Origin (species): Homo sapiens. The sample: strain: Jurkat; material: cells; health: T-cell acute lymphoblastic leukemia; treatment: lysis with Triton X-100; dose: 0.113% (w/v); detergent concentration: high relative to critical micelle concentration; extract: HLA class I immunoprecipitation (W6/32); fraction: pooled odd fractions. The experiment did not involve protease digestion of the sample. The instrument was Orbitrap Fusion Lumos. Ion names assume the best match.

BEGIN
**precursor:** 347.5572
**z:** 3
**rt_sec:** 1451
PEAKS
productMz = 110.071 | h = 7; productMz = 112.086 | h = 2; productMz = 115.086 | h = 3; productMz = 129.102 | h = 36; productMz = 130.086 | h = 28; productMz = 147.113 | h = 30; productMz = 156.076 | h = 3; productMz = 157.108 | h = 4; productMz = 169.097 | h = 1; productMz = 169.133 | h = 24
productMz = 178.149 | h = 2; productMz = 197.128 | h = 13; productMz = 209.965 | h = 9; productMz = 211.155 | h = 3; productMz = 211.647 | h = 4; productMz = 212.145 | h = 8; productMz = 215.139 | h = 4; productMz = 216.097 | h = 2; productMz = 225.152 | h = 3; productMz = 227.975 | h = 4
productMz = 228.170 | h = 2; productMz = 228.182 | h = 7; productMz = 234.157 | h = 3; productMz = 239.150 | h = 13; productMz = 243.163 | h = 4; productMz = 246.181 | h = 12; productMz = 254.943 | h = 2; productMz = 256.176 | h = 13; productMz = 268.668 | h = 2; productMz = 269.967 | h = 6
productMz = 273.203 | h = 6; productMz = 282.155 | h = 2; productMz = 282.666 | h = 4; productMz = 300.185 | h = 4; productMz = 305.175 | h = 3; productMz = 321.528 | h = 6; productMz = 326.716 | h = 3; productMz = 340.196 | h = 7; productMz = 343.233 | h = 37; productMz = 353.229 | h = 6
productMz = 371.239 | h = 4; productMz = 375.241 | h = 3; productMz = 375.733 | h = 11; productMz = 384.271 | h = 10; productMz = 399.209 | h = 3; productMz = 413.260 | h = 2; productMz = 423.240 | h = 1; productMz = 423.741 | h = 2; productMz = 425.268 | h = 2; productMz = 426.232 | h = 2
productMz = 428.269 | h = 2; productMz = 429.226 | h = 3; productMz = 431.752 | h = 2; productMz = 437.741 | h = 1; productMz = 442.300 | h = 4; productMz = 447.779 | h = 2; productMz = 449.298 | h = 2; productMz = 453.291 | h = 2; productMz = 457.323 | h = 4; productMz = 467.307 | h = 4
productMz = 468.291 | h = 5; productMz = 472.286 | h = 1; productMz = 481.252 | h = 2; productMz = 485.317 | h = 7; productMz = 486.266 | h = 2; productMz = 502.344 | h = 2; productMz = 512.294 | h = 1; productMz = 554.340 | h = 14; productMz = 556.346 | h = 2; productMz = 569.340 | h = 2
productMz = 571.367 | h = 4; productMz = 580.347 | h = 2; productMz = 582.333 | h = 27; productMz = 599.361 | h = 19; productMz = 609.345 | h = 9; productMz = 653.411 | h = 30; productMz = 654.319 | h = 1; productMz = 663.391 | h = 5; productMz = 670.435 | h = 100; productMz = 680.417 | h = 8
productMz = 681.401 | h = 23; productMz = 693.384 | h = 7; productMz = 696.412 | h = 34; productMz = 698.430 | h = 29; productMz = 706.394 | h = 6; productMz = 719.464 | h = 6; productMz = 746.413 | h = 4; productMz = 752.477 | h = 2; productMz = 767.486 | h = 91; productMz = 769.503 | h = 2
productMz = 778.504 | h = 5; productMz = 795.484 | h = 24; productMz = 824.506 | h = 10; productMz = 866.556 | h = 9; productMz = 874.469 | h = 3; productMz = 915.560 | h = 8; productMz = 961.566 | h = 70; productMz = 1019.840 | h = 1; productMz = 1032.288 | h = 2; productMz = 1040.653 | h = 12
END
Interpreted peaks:
m/z 147.113: y_1 +K
m/z 246.181: y_2 +V
m/z 343.233: y_3 +P
m/z 442.300: y_4 +V
m/z 556.346: y_5 +N
m/z 256.176: b_2 +RV
m/z 384.271: b_3 +K
m/z 485.317: b_4 +T
m/z 243.163: b_4 2+
m/z 599.361: b_5 +N
m/z 300.185: b_5 2+
m/z 698.430: b_6 +V
m/z 795.484: b_7 +P
m/z 447.779: b_8 2+ +V
m/z 129.102: y_1-H2O
m/z 130.086: y_1-NH3
m/z 228.170: y_2-H2O
m/z 239.150: b_2-NH3
m/z 467.307: b_4-H2O
m/z 468.291: b_4-NH3
m/z 234.157: b_4-H2O 2+
m/z 582.333: b_5-NH3
m/z 680.417: b_6-H2O
m/z 681.401: b_6-NH3
m/z 228.182: a_2
m/z 457.323: a_4
m/z 571.367: a_5
m/z 670.435: a_6
m/z 767.486: a_7
m/z 1040.653: precursor
m/z 169.133: internal-VP-CO
m/z 197.128: internal-VP
m/z 216.097: internal-TN
m/z 112.086: imm(R-NH3)
Likeliest peptide: RVKTNVPVK - firm
Modifications: none | Formula: C46H85N15O12 | Precursor error: -0.4 ppm | Source protein: RNA-binding protein Raly (RALY, Q9UKM9) | Location: 157-165 | Protein's organism: Homo sapiens | Observed mass: 1039.650 Da